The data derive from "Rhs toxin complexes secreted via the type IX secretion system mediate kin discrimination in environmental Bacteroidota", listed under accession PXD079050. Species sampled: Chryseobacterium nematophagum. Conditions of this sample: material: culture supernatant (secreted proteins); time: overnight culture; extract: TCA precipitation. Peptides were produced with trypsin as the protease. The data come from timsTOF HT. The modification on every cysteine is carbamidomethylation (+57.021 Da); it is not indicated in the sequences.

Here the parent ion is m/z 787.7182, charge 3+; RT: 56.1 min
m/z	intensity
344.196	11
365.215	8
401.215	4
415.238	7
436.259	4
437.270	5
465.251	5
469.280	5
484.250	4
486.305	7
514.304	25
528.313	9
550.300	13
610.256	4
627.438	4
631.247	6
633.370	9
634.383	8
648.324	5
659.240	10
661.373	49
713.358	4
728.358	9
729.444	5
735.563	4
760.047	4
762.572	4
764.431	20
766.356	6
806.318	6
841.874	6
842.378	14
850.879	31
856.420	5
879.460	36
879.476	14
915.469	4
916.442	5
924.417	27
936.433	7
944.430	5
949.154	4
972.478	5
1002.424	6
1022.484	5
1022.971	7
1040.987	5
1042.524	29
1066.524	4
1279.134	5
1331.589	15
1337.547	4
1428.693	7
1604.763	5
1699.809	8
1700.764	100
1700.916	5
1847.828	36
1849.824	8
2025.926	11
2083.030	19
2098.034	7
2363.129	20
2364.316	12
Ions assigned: y15 at 1700.76 | b6 at 661.37 | y8 at 879.46 | y16 at 1847.83 | y15++ at 850.88 | y9 at 1042.52 | y16++ at 924.42 | b5 at 514.30 | y7 at 764.43 | y11 at 1331.59 | y15-NH3++ at 842.38 | y5 at 550.30 | y18-H2O at 2025.93 | PVF internal at 344.20 | y3 at 365.22 | b4 at 415.24 | y15-H2O++ at 841.87 | y18++ at 1022.48 | y4 at 436.26
Interpretation: VFAPVFPGTNCEYDTLNAFAK
Match probability: 99%
Mods: only the fixed ones; Precursor mass error: +7.6 ppm; Intensity explained: 60%; Bond coverage: 11 of 20; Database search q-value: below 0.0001